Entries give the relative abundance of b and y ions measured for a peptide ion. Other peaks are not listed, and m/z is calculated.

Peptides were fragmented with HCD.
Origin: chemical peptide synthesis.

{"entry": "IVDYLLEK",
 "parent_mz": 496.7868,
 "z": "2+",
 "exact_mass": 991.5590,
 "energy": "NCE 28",
 "peakList": [[147.113, 7, "y1"], [213.160, 24, "b2"], [276.155, 2, "y2"], [328.187, 5, "b3"], [389.239, 7, "y3"], [502.324, 3, "y4"], [665.387, 12, "y5"], [717.418, 1, "b6"], [780.414, 100, "y6"], [879.482, 35, "y7"]]}

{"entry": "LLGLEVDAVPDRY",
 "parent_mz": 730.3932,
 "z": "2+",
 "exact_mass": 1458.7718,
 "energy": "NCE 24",
 "peakList": [[182.081, 27, "y1"], [227.175, 23, "b2"], [284.197, 28, "b3"], [338.182, 6, "y2"], [397.281, 11, "b4"], [526.324, 16, "b5"], [550.262, 100, "y4"], [625.392, 9, "b6"], [639.856, 10, "b12++"], [649.330, 23, "y5"], [673.851, 10, "y12++"], [720.367, 20, "y6"], [740.419, 7, "b7"], [811.456, 12, "b8"], [835.394, 44, "y7"], [910.524, 21, "b9"], [934.463, 39, "y8"], [1063.505, 43, "y9"], [1176.589, 6, "y10"], [1233.611, 38, "y11"]]}

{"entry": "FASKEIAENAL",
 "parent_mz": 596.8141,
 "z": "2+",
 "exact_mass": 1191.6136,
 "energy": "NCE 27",
 "peakList": [[132.102, 28, "y1"], [203.139, 48, "y2"], [219.113, 51, "b2"], [282.145, 3, "b5++"], [306.145, 5, "b3"], [317.182, 16, "y3"], [374.205, 2, "b7++"], [434.240, 5, "b4"], [438.727, 17, "b8++"], [446.225, 6, "y4"], [495.748, 100, "b9++"], [517.262, 27, "y5"], [531.267, 73, "b10++"], [563.282, 15, "b5"], [630.346, 3, "y6"], [676.366, 46, "b6"], [747.404, 47, "b7"], [876.446, 73, "b8"], [887.483, 4, "y8"], [974.515, 32, "y9"], [990.489, 48, "b9"], [1045.552, 10, "y10"], [1061.526, 27, "b10"]]}